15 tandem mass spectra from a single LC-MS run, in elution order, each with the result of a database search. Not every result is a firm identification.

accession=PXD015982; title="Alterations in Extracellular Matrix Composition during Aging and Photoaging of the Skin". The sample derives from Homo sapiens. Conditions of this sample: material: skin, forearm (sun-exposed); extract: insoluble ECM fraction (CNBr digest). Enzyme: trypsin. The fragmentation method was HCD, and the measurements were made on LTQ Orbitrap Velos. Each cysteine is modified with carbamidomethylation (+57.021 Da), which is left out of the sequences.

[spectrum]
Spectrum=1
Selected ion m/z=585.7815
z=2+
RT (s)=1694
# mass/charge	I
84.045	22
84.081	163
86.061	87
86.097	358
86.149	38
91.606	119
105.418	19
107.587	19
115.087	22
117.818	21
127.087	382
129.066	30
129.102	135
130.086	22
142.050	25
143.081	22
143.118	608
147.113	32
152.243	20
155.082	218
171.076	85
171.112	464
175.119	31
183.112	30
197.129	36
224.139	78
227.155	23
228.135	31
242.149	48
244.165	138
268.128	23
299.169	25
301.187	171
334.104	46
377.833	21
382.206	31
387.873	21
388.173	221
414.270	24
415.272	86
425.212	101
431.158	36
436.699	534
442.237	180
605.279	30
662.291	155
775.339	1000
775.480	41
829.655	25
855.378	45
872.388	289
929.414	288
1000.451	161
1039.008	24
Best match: GLAGPP[Oxidation]GM[Oxidation]P[Oxidation]GP[Oxidation]R
Chance of being right: 75%
Observed mass: 1169.548 Da
Fragment assignments:
ion	m/z
L/I immonium	86.097
int. GP-CO	127.087
int. AG	129.066
int. P[Oxidation]G-CO	143.081
a2	143.118
int. GP	155.082
int. P[Oxidation]G	171.076
b2	171.112
y1	175.119
b3-H2O	224.139
b3	242.149
int. GPP[Oxidation]	268.128
b4	299.169
y7++	388.173
int. P[Oxidation]GM[Oxidation]P[Oxidation]	431.158
y8++	436.699
y6	662.291
y7	775.339
y8	872.388
y9	929.414
y10	1000.451

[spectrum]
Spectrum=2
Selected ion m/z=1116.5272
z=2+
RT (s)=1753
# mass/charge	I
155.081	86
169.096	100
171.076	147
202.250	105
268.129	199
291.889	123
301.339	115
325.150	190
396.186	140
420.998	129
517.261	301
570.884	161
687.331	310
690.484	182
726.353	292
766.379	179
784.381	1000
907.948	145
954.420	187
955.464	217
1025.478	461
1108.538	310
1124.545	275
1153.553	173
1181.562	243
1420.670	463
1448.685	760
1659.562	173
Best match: GETGPAGRP[Oxidation]GEVGPP[Oxidation]GPP[Oxidation]GP[Oxidation]AGEK
Chance of being right: 35%
Observed mass: 2231.040 Da
Fragment assignments:
ion	m/z
int. GP	155.081
int. PA	169.096
int. P[Oxidation]G	171.076
int. GPP[Oxidation]	268.129
int. GPP[Oxidation]G	325.150
y5	517.261
y7	687.331
b8	726.353
y8-H2O	766.379
y8	784.381
b11	1025.478
y12	1108.538
b12	1124.545
b13	1181.562
b16	1448.685

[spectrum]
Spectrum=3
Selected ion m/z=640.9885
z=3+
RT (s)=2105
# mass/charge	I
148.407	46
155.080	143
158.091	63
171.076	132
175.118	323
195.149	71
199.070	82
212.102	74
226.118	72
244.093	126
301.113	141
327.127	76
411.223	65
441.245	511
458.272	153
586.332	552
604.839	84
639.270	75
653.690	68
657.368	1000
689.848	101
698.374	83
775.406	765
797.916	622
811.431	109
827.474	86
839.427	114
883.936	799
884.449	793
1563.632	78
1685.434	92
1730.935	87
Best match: GDAGAP[Oxidation]GERGPP[Oxidation]GLAGAP[Oxidation]GLR
Chance of being right: 30%
Lower-ranked matches: GDAGAPGERGP[Oxidation]P[Oxidation]GLAGAP[Oxidation]GLR - 5%
The peaks do not settle the modification site.
Observed mass: 1919.944 Da
Fragment assignments, taking the likeliest candidate:
ion	m/z
int. GP	155.080
y1-NH3	158.091
int. P[Oxidation]G	171.076
y1	175.118
b3	244.093
b4	301.113
y4-NH3	441.245
y4	458.272
y6	586.332
y7	657.368
y16++	775.406
y9	827.474

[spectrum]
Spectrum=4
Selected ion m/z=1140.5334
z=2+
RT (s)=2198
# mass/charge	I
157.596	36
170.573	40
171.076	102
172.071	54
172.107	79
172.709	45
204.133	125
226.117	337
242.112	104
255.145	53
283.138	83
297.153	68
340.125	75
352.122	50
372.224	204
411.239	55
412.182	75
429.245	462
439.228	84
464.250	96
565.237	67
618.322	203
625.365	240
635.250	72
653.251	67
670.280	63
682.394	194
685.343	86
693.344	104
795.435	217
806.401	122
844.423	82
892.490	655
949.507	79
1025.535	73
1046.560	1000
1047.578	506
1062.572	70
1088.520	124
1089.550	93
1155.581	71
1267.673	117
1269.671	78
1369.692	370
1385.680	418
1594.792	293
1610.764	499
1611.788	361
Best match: GENGSPGAP[Oxidation]GAP[Oxidation]GHP[Oxidation]GPP[Oxidation]GPVGPAGK
Chance of being right: 25%
Lower-ranked matches: GENGSPGAP[Oxidation]GAP[Oxidation]GH[Oxidation]PGPP[Oxidation]GPVGPAGK - 10%
The peaks do not settle the modification site.
Observed mass: 2279.052 Da
Fragment assignments, taking the likeliest candidate:
ion	m/z
y2	204.133
int. PGA	226.117
int. GSP	242.112
int. GPAG	283.138
b4-H2O	340.125
y4	372.224
int. P[Oxidation]GAP[Oxidation]G	412.182
y5	429.245
int. PP[Oxidation]GPV	464.250
y7	625.365
b8-NH3	653.251
b8	670.280
y8	682.394
y15++	685.343
y9	795.435
y10	892.490
y11	949.507
y12	1062.572
y15	1369.692
y18	1610.764

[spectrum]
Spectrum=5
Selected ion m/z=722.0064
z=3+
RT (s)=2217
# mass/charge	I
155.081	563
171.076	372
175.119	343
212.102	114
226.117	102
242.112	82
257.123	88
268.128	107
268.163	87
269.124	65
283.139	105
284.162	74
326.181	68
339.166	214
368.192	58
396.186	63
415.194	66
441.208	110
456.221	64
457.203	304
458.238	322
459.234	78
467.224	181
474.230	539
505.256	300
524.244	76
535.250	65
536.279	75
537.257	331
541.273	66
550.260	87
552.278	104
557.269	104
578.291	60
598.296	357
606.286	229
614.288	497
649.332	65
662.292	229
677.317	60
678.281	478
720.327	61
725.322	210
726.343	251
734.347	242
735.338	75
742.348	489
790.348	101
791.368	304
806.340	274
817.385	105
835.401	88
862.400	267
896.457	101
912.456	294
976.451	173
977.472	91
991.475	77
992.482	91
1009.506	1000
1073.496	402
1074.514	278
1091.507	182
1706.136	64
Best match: GAAGPP[Oxidation]GPP[Oxidation]GAAGTPGLQGM[Oxidation]P[Oxidation]GER
Chance of being right: 60%
Observed mass: 2162.997 Da
Fragment assignments:
ion	m/z
y1	175.119
int. AGP	226.117
int. P[Oxidation]GA	242.112
b4	257.123
int. GPP[Oxidation]	268.128
int. PGL	268.163
int. AGPP[Oxidation]	339.166
y4-H2O	456.221
y4-NH3	457.203
b6	467.224
y4	474.230
y10-CH4SO++	505.256
b7	524.244
int. PP[Oxidation]GPP[Oxidation]G	535.250
y10++	537.257
y5-CH4SO	557.269
y6-CH4SO	614.288
y6	678.281
b9	734.347
y7-CH4SO	742.348
b10	791.368
y7	806.340
b11	862.400
y9-CH4SO	912.456
y9	976.451
y10-CH4SO	1009.506
y10	1073.496
b14	1091.507

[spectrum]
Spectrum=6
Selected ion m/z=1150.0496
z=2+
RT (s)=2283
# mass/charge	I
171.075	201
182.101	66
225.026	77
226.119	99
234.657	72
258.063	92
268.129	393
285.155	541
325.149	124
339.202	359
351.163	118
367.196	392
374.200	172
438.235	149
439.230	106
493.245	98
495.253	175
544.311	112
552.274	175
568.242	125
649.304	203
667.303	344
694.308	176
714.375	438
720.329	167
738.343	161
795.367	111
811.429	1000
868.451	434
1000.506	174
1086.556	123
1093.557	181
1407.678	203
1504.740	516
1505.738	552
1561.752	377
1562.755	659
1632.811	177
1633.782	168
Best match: GEGGPP[Oxidation]GVAGPP[Oxidation]GGSGPAGPP[Oxidation]GP[Oxidation]QGVK
Chance of being right: 35%
Observed mass: 2298.085 Da
Fragment assignments:
ion	m/z
int. P[Oxidation]G	171.075
int. AGP	226.119
int. GPP[Oxidation]	268.129
int. QGV	285.155
int. GGPP[Oxidation]	325.149
int. PP[Oxidation]GV	367.196
int. PP[Oxidation]GVA	438.235
int. PP[Oxidation]GVAG	495.253
y5	544.311
b7	568.242
b8-H2O	649.304
b8	667.303
y7	714.375
b9-H2O	720.329
b9	738.343
b10	795.367
y8	811.429
y9	868.451
y12	1093.557
y16	1407.678
y17	1504.740
y17 iso1	1505.738
y18	1561.752
y18 iso1	1562.755
y19	1632.811

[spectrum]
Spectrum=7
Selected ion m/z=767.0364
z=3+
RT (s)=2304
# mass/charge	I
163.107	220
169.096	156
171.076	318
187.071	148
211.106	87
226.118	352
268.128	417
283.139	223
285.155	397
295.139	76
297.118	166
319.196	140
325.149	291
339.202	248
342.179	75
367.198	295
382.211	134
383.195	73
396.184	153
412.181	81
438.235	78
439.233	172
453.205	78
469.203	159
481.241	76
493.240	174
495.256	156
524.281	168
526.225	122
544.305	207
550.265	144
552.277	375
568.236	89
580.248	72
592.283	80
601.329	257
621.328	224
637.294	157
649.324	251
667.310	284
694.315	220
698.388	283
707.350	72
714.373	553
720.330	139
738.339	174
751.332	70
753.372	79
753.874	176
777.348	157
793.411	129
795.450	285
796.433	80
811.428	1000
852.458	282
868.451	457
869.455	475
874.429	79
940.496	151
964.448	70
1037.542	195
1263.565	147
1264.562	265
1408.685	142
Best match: no confident match
Observed mass: 2298.087 Da

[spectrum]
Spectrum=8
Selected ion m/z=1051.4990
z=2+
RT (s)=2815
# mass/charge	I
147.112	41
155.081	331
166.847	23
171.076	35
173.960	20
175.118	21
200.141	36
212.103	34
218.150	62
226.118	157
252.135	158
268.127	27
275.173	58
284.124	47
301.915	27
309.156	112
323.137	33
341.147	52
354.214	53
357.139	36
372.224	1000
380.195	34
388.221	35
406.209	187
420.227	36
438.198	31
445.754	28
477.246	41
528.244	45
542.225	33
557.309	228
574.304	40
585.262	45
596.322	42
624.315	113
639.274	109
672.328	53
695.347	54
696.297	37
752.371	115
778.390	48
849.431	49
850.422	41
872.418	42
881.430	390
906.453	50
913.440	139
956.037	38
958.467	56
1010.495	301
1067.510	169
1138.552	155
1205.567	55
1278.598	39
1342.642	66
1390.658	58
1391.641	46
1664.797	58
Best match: GEPGPPGPAGFAGPP[Oxidation]GADGQPGAK
Chance of being right: 70%
Observed mass: 2100.983 Da
Fragment assignments:
ion	m/z
y1	147.112
int. PG	155.081
int. P[Oxidation]G	171.076
y2-H2O	200.141
y2	218.150
int. QP	226.118
int. PGP	252.135
int. GPP[Oxidation]	268.127
y3	275.173
b3	284.124
int. GPPG	309.156
b4-H2O	323.137
b4	341.147
y4-H2O	354.214
int. P[Oxidation]GAD	357.139
y4	372.224
int. PGPAG	380.195
int. PGPPG	406.209
int. PPGPA	420.227
b5	438.198
int. PPGPAG	477.246
y6	557.309
y7	672.328
y20-H2O++	872.418
y20++	881.430
y10	913.440
y22++	958.467
y11	1010.495
y12	1067.510
y13	1138.552
y15	1342.642
y19	1664.797

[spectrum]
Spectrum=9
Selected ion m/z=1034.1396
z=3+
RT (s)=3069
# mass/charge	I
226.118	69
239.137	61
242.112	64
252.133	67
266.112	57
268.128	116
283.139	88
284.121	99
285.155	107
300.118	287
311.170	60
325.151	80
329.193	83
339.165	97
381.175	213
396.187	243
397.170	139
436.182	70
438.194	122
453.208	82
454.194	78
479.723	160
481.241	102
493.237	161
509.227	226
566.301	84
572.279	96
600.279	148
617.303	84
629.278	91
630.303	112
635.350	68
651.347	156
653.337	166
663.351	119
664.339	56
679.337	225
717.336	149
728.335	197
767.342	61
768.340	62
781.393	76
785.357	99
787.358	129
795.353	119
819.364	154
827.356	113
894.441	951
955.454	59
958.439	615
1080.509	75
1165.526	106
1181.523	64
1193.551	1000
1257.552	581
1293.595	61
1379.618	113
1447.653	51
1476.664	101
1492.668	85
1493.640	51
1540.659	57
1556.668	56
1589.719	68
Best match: GLP[Oxidation]GP[Oxidation]PGAP[Oxidation]GPQGFQGPPGEP[Oxidation]GEP[Oxidation]GASGPM[Oxidation]GPR
Chance of being right: 20%
Lower-ranked matches: GLP[Oxidation]GPP[Oxidation]GAPGPQGFQGP[Oxidation]PGEP[Oxidation]GEP[Oxidation]GASGPM[Oxidation]GPR - 5%; GLP[Oxidation]GP[Oxidation]PGAPGPQGFQGPP[Oxidation]GEP[Oxidation]GEP[Oxidation]GASGPM[Oxidation]GPR - 5%
The peaks do not settle the modification site.
Observed mass: 3099.397 Da
Fragment assignments, taking the likeliest candidate:
ion	m/z
int. PGA	226.118
int. GAP[Oxidation]	242.112
int. GPP	252.133
int. GP[Oxidation]P	268.128
int. GPQ	283.139
int. P[Oxidation]GP[Oxidation]	284.121
int. GEP[Oxidation]	300.118
int. GP[Oxidation]PG	325.151
y3	329.193
int. P[Oxidation]PGA	339.165
int. P[Oxidation]GP[Oxidation]P	381.175
int. P[Oxidation]GPQ	396.187
int. PGEP[Oxidation]	397.170
int. P[Oxidation]GPQG	453.208
int. PGEP[Oxidation]G	454.194
y10++	479.723
int. PGAP[Oxidation]GP	493.237
y6-CH4SO	566.301
int. P[Oxidation]GPQGF	600.279
y13++	629.278
y6	630.303
a8	651.347
y7-CH4SO	653.337
b8	679.337
y7	717.336
y9-CH4SO	781.393
y17++	819.364
y10-CH4SO	894.441
y10	958.439
y12-CH4SO	1080.509
y13-CH4SO	1193.551
y13	1257.552
y15-CH4SO	1379.618
y16-CH4SO	1476.664
y16	1540.659

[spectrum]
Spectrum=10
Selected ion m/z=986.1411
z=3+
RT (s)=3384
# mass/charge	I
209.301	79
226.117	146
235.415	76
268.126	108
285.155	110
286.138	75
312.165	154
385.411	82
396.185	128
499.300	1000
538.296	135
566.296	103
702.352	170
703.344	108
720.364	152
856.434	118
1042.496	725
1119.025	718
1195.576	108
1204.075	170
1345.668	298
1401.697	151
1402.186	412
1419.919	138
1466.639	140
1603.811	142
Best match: GPP[Oxidation]GPQGLPGLAGTAGEP[Oxidation]GRDGNP[Oxidation]GSDGLPGR
Chance of being right: 20%
Lower-ranked matches: GPP[Oxidation]GPQGLP[Oxidation]GLAGTAGEPGRDGNP[Oxidation]GSDGLPGR - 10%
The peaks do not settle the modification site.
Observed mass: 2955.401 Da
Fragment assignments, taking the likeliest candidate:
ion	m/z
int. PQ	226.117
b3	268.126
int. DGL	286.138
y3-NH3	312.165
int. P[Oxidation]GPQ	396.185
y5	499.300
b8-H2O	702.352
b8-NH3	703.344
b8	720.364
b10-H2O	856.434
y11	1042.496
y24++	1119.025
y26-NH3++	1195.576
y26++	1204.075
y30++	1401.697
y15-NH3	1466.639

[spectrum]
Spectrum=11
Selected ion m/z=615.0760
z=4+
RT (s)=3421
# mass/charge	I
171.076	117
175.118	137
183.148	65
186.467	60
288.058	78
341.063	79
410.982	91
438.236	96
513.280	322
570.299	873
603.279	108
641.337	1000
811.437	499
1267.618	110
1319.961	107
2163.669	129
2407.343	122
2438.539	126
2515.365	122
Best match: GERGLP[Oxidation]GVAGAVGEP[Oxidation]GPLGIAGPP[Oxidation]GAR
Chance of being right: 30%
Observed mass: 2456.275 Da
Fragment assignments:
ion	m/z
int. P[Oxidation]G	171.076
y1	175.118
int. P[Oxidation]GPLG	438.236
b5	513.280
y6	570.299
y7	641.337
y9	811.437

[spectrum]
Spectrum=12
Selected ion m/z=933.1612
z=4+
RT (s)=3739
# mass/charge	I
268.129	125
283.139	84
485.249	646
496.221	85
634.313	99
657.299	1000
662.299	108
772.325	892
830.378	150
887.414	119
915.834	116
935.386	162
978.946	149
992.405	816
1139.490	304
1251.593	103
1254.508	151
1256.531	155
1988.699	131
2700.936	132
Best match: GPQGHQGPAGPP[Oxidation]GPP[Oxidation]GP[Oxidation]P[Oxidation]GPPGVSGGGYDFGYDGDFYR
Chance of being right: 10%
Lower-ranked matches: GPQGHQGPAGP[Oxidation]PGPP[Oxidation]GPP[Oxidation]GPP[Oxidation]GVSGGGYDFGYDGDFYR - 10%
The peaks do not settle the modification site.
Observed mass: 3728.616 Da
Fragment assignments, taking the likeliest candidate:
ion	m/z
int. GPP[Oxidation]	268.129
b3	283.139
y3	485.249
y5	657.299
b7	662.299
y6	772.325
b9	830.378
b10	887.414
y7	935.386
y8	992.405
y9	1139.490
b14	1251.593
y10	1254.508

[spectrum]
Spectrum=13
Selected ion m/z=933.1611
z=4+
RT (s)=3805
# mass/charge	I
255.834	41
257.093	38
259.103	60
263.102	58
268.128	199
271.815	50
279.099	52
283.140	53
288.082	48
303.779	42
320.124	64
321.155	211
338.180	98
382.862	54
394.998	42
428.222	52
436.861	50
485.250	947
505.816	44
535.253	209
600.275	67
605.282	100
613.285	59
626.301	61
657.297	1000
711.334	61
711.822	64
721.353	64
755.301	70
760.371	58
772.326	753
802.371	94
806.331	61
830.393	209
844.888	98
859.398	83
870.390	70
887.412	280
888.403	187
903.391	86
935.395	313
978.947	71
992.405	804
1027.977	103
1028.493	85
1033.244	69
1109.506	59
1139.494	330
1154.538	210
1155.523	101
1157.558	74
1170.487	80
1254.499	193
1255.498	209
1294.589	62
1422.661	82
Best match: GPQGHQGPAGPP[Oxidation]GPP[Oxidation]GP[Oxidation]PGP[Oxidation]PGVSGGGYDFGYDGDFYR
Chance of being right: 10%
Lower-ranked matches: GPQGHQGPAGP[Oxidation]PGPP[Oxidation]GPP[Oxidation]GP[Oxidation]PGVSGGGYDFGYDGDFYR - 10%; GPQGHQGPAGP[Oxidation]PGPP[Oxidation]GP[Oxidation]PGPP[Oxidation]GVSGGGYDFGYDGDFYR - 10%
The peaks do not settle the modification site.
Observed mass: 3728.615 Da
Fragment assignments, taking the likeliest candidate:
ion	m/z
int. SGGG	259.103
int. DF	263.102
int. GPP[Oxidation]	268.128
int. YD	279.099
b3	283.140
int. DGD	288.082
int. DFG	320.124
y2-NH3	321.155
y2	338.180
y3	485.250
int. PP[Oxidation]GPP[Oxidation]G	535.253
y4	600.275
b6	605.282
b14++	626.301
y5	657.297
b16++	711.334
y6-NH3	755.301
y6	772.326
b9	830.393
b19++	844.888
b10-NH3	870.390
b10	887.412
y7	935.395
y8	992.405
b23++	1027.977
y9	1139.494
b13	1154.538
y10	1254.499
y10 iso1	1255.498

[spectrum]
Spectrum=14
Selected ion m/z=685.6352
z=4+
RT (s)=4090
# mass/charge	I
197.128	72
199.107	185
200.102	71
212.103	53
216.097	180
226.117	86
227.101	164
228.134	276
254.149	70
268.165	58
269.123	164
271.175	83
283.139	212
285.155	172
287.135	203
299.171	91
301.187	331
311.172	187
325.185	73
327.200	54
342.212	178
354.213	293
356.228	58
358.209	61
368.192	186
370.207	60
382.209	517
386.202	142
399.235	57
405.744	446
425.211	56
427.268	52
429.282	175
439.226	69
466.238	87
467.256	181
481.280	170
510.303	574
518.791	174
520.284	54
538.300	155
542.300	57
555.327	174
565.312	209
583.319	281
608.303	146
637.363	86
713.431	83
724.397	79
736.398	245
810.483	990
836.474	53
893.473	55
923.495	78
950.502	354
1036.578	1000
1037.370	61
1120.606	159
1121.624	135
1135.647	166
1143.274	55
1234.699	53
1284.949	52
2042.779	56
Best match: AGAGLGGVPGVGGLGVSAGAVVPQ[Deamidated]PGAGVKPGK
Chance of being right: 90%
Mods: deamidation on Q24
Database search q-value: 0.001
Observed mass: 2738.512 Da
Stretches of unproven order: A1-A3, G4-L5, G6-V8, P9-G12, L14-G15, V16-A20, P23-Q24, G26-V29, P31-K33
Fragment assignments:
ion	m/z
int. VP	197.128
int. PQ[Deamidated]-CO	199.107
b3	200.102
int. SAG	216.097
int. PGA	226.117
int. PQ[Deamidated]	227.101
int. GLG	228.134
int. GVP	254.149
int. PGAG	283.139
int. GLGG	285.155
int. SAGA	287.135
int. GAGL	299.171
y3	301.187
int. GGVP	311.172
int. LGGV	327.200
a5	342.212
int. AGVK	356.228
int. PGVGG	368.192
b5	370.207
int. PGAGV	382.209
y9++	405.744
y4	429.282
b7-H2O	466.238
int. PGVGGL	481.280
int. PGAGVK	510.303
y11++	518.791
a8	555.327
b8-H2O	565.312
b8	583.319
y8	713.431
y9	810.483
b12	893.473
b13	950.502
y11	1036.578
b15	1120.606
y12	1135.647
y13	1234.699

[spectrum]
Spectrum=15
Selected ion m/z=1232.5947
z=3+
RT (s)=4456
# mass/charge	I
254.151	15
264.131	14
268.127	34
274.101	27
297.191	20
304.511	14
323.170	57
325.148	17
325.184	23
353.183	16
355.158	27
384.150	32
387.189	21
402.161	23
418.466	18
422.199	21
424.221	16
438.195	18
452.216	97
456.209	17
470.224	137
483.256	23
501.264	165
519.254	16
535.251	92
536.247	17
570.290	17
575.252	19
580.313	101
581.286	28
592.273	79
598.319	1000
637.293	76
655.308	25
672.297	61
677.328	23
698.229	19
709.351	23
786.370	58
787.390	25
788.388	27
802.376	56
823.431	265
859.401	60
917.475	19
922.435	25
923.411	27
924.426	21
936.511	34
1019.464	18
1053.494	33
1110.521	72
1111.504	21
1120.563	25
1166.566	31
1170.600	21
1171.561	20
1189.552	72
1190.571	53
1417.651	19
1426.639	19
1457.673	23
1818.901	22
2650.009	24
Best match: TGDAGPVGP[Oxidation]PGPP[Oxidation]GPP[Oxidation]GPPGPPSAGFDFSFLPQPPQEK
Chance of being right: 15%
Lower-ranked matches: TGDAGPVGPP[Oxidation]GPP[Oxidation]GP[Oxidation]PGPPGPPSAGFDFSFLPQPPQEK - 15%; TGDAGPVGP[Oxidation]PGPP[Oxidation]GPPGPP[Oxidation]GPPSAGFDFSFLPQPPQEK - 5%
The peaks do not settle the modification site.
Observed mass: 3694.762 Da
Fragment assignments, taking the likeliest candidate:
ion	m/z
int. GPV	254.151
int. GP[Oxidation]P	268.127
b3	274.101
int. PQP	323.170
int. GP[Oxidation]PG	325.148
int. AGPV	325.184
int. PPSA	353.183
int. PQE	355.158
b5-H2O	384.150
y3-NH3	387.189
b5	402.161
int. PGPP[Oxidation]G	422.199
int. P[Oxidation]GPP[Oxidation]G	438.195
int. PPQE	452.216
y4-H2O	483.256
y4	501.264
int. PGPP[Oxidation]GP	519.254
int. P[Oxidation]PGPP[Oxidation]G	535.251
y5-H2O	580.313
y5-NH3	581.286
y5	598.319
b8-H2O	637.293
b8	655.308
int. PQPPQE	677.328
y6-NH3	709.351
y7	823.431
b11	922.435
y8	936.511
b12	1019.464
y21++	1120.563
y10	1170.600
b14-H2O	1171.561
b14	1189.552